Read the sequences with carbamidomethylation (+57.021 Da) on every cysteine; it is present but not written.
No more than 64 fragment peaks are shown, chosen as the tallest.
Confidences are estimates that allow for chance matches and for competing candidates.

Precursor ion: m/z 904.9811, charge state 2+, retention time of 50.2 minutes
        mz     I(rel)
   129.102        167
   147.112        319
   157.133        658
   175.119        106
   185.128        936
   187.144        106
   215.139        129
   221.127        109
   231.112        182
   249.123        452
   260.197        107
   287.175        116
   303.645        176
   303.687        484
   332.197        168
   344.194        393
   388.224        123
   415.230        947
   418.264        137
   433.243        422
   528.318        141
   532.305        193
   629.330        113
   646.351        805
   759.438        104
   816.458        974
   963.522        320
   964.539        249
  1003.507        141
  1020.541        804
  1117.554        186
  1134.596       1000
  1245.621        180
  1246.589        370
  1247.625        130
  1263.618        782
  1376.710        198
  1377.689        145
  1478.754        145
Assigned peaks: 147.112 -> y1; 260.197 -> y2; 418.264 -> y4; 532.305 -> y5; 646.351 -> y6; 759.438 -> y7; 816.458 -> y8; 963.522 -> y9; 1020.541 -> y10; 1134.596 -> y11; 1263.618 -> y12; 1376.710 -> y13; 185.128 -> b2; 332.197 -> b3; 433.243 -> b4; 129.102 -> y1-18; 629.330 -> y6-17; 1003.507 -> y10-17; 1117.554 -> y11-17; 1245.621 -> y12-18; 1246.589 -> y12-17; 415.230 -> b4-18; 528.318 -> b5-18; 157.133 -> a2; 187.144 -> internal TL-28; 215.139 -> internal TL; 221.127 -> internal FT-28; 231.112 -> internal FT-18; 249.123 -> internal FT
Shortlist:
- AIFTLENGFGINNGTLK (prob. 99%)
Mass error: +0.4 ppm; Intensity explained: 84%; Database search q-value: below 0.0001; Neutral mass: 1807.948 Da; Order not shown by the fragments: A1-I2, G14-T15

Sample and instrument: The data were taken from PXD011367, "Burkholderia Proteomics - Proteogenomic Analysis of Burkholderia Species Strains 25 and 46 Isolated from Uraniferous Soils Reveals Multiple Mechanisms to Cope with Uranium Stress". Sample from Burkholderia sp. H5.7(2011). Sample details: strain: SRS-46; genome: SAMN08567954; material: cells; treatment: uranyl nitrate; dose: 1000 µM uranium; time: 1 day; medium: 4 M medium with 0.04% yeast extract. Protein cleavage by trypsin. The spectra were recorded on Q Exactive.